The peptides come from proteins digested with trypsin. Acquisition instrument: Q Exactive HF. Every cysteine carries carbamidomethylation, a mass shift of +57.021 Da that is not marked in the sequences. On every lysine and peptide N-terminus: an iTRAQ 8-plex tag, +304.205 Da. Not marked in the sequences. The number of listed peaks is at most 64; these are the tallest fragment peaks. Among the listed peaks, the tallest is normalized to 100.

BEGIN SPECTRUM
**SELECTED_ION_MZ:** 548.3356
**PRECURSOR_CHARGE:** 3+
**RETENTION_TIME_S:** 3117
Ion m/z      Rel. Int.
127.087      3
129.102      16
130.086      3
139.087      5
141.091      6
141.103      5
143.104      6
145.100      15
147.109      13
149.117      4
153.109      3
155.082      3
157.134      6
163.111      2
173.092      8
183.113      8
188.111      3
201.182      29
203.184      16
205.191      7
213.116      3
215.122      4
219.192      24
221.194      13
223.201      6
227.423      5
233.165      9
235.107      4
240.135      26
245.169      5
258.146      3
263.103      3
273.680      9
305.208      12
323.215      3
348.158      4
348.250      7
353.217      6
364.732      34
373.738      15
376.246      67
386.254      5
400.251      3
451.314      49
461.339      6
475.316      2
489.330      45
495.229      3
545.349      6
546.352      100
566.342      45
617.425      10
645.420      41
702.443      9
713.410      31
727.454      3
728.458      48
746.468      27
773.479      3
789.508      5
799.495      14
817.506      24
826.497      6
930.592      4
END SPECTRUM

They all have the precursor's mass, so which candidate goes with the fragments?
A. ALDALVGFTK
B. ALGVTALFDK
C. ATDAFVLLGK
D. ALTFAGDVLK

Final answer: B, ALGVTALFDK. b and y ions matched: 3 for A, 11 for B, 2 for C and 3 for D.

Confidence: 0.99
Explained peaks: {"155.082": "internal-TA-H2O", "173.092": "internal-TA", "235.107": "internal-FD-CO", "240.135": "internal-GVT-H2O", "258.146": "internal-GVT", "263.103": "internal-FD", "305.208": "whole tag", "348.250": "a_1", "376.246": "b_1", "451.314": "y_1", "461.339": "a_2", "489.330": "b_2", "546.352": "b_3", "566.342": "y_2", "617.425": "a_4", "645.420": "b_4", "713.410": "y_3", "728.458": "b_5-H2O", "746.468": "b_5", "789.508": "a_6", "799.495": "b_6-H2O", "817.506": "b_6", "826.497": "y_4", "930.592": "b_7"}